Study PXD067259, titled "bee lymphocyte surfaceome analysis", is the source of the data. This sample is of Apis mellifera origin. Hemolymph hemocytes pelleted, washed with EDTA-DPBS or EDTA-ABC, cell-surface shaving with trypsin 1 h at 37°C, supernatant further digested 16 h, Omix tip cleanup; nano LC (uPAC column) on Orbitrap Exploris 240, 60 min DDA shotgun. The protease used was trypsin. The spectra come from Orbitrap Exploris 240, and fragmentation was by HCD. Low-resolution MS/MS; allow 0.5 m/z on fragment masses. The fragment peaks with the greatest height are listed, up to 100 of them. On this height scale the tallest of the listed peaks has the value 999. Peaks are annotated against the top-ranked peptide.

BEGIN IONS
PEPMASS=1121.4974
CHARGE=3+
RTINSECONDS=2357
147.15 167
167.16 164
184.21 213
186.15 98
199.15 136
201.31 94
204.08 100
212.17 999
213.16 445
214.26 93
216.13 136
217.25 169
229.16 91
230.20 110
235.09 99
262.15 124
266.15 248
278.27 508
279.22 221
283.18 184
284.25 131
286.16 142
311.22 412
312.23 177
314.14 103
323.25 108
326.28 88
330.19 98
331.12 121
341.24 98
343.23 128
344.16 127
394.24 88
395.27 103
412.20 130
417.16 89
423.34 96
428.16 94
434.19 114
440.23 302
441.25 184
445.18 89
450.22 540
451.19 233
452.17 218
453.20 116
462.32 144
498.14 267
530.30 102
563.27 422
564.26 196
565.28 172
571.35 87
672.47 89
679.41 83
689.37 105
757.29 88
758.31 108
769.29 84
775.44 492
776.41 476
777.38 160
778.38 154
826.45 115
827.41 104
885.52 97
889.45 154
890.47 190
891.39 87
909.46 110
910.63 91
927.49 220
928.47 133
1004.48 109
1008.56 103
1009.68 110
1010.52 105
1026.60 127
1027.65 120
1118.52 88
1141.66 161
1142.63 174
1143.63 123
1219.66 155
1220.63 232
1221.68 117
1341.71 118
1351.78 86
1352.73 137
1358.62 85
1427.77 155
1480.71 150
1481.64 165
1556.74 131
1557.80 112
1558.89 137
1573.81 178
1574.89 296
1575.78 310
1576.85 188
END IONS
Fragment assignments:
* 147.15 = y1
* 278.27 = y2
* 450.22 = y4
* 563.27 = y5
* 775.44 = y7
* 889.45 = y8
* 1004.48 = y9
* 1118.52 = y10
* 1219.66 = y11
* 201.31 = b2
* 462.32 = b4
* 689.37 = b6
* 826.45 = b7
* 927.49 = b8
* 1026.60 = b9
* 1141.66 = b10
* 571.35 = b10^2
* 679.41 = b12^2
* 1573.81 = b14
* 330.19 = b3-18
* 909.46 = b8-18
* 1008.56 = b9-18
* 1556.74 = b14-17
* 564.26 = y5 iso1
* 928.47 = b8 iso1
* 1557.80 = b14-17 iso1
Proposed sequence: ISFNINHTVDSESEPNVEMTNDNPDIGDMK
How sure: 99%
Could also be: none
Theoretical neutral mass: 3361.4715 Da; Precursor error: -0.3 ppm; Matched intensity: 28%; Backbone bonds with an ion: 18 of 29; Protein: Complement component 1 Q subcomponent-binding protein, mitochondrial (413762, A0A7M7R724); Location: 124-153; Protein's organism: Apis mellifera; Observed mass: 3361.470 Da